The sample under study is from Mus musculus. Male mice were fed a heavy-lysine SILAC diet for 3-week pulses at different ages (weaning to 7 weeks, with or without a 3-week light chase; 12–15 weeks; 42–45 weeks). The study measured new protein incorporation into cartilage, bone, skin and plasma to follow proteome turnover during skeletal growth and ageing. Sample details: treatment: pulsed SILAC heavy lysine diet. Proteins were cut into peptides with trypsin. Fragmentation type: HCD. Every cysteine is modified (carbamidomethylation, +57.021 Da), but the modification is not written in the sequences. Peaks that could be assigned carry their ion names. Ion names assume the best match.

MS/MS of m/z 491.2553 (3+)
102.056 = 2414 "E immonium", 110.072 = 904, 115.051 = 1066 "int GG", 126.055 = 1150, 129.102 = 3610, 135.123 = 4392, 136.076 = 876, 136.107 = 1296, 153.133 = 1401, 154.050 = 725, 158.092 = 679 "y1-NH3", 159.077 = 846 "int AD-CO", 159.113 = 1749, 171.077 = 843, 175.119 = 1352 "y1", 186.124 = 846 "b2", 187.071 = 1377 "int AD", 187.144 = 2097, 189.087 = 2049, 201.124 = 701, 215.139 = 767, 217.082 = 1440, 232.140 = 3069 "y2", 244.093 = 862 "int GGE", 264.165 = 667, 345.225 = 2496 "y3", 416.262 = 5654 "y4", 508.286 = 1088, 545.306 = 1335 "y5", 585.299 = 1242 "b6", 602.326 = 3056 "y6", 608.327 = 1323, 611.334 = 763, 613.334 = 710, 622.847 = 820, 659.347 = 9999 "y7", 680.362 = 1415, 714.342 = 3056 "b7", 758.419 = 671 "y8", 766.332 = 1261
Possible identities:
  GKVNADEVGGEALGR, 0.99
Modifications: none
Calculated mass: 1470.7427 Da
Intensity explained: 56%
Measured neutral mass: 1470.744 Da
Stretches of unproven order: G1-K2, V3-D6